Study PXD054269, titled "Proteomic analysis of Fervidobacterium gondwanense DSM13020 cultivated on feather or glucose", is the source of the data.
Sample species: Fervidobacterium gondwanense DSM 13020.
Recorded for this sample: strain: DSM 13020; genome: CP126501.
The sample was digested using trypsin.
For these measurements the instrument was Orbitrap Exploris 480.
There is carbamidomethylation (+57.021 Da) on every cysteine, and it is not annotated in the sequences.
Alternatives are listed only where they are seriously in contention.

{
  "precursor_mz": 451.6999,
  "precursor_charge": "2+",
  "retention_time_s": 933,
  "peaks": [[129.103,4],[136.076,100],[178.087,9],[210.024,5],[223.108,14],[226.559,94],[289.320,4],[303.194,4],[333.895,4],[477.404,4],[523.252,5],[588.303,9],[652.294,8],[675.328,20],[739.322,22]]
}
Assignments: y5+ 523.25, y6+ +E 652.29, y7+ +S 739.32, y1-H2O+ 129.10, y7-CH4SO+ 675.33, a2+ 223.11, imm Y 136.08
Best candidate: YSEAM[Oxidation]GTK [fairly confident, 90%]
Precursor error: +0.1 ppm | Explained intensity: 56% | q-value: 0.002 | From protein: Proline--tRNA ligase (proS, A0A1M7T4W5) | Organism: Fervidobacterium gondwanense | Neutral mass: 901.385 Da